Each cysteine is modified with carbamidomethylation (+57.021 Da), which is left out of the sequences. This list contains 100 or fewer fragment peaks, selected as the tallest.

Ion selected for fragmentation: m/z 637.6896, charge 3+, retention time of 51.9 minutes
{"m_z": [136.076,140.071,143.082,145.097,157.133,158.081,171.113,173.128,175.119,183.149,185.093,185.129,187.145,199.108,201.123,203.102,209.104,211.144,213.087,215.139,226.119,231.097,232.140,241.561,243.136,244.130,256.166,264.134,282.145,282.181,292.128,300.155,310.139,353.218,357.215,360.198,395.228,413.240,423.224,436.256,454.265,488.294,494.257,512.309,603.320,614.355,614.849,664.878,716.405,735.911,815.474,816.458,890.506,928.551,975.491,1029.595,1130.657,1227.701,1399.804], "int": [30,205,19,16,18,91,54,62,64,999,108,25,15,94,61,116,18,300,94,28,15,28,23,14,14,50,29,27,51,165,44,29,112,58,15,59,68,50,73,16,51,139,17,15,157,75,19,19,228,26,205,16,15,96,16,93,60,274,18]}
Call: ETPIAATPTTLVLDKQGR, 0.50 or ETPIAATPTTLVIDKQGR, 0.50
Explained peaks (best match): 143.082 = internal AA, 157.133 = internal IA-28, 171.113 = internal TP-28, 175.119 = y(1), 183.149 = internal PI-28, 185.129 = internal IA, 187.145 = internal TL-28, 199.108 = internal TP, 203.102 = a(2), 211.144 = internal PI, 213.087 = b(2)-18, 215.139 = internal TL, 231.097 = b(2), 232.140 = y(2), 244.130 = internal DK, 256.166 = internal IAA, 282.181 = internal PIA, 300.155 = a(3), 310.139 = b(3)-18, 353.218 = internal PIAA, 357.215 = internal LDK, 360.198 = y(3), 413.240 = internal PTTL, 423.224 = b(4)-18, 454.265 = internal PIAAT, 488.294 = y(4), 494.257 = b(5)-18, 512.309 = internal PTTLV, 603.320 = y(5), 614.355 = y(11)(2+), 664.878 = y(12)(2+), 716.405 = y(6), 735.911 = y(14)(2+), 815.474 = y(7), 928.551 = y(8), 1029.595 = y(9), 1130.657 = y(10), 1227.701 = y(11), 1399.804 = y(13)

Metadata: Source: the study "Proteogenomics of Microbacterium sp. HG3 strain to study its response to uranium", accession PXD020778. Species sampled: Microbacterium sp. The sample: strain: HG3. Enzyme used for proteolysis: trypsin. Instrument for these spectra: Q Exactive HF.